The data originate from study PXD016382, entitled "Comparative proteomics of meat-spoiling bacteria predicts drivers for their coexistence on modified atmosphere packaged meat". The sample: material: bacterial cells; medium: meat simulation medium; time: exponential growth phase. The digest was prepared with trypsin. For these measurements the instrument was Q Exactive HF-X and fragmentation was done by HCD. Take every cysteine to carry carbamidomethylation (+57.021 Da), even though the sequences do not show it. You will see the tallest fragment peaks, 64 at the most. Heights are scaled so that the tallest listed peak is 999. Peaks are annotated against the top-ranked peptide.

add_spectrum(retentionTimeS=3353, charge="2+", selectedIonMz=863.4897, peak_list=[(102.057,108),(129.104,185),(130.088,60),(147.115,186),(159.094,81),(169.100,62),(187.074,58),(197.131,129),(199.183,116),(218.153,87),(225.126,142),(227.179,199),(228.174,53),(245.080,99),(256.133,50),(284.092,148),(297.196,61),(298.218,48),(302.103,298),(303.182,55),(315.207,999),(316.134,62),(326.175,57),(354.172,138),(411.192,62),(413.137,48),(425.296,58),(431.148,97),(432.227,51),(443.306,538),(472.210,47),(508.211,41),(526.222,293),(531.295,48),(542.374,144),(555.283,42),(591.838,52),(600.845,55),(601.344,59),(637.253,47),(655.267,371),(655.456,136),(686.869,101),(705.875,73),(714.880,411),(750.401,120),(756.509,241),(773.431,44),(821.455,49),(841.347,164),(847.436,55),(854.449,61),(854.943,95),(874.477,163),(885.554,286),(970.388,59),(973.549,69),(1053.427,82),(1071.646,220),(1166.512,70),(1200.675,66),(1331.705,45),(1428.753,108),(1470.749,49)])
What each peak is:
303.182: y2 +QR
432.227: y3 +E
531.295: y4 +V
773.431: y6 +EL
874.477: y7 +T
973.549: y8 +V
1331.705: y12
1428.753: y13 +P
714.880: y13 2+
750.401: y14 2+ +A
227.179: b2 +LL
298.218: b3 +A
705.875: y13-H2O 2+
199.183: a2
102.057: immonium E
Sequence: LLAPGTT(fo)AVTELVEQR
Match probability: 45%
Lower-ranked matches: LLAPGT(fo)TAVTELVEQR, probability 45%
Same sequence; the site is what is uncertain.
Protein: Fructose-1,6-bisphosphate aldolase, class II (fba, A0A1D2LKQ5)
Position in protein: 263-278
Organism: Brochothrix thermosphacta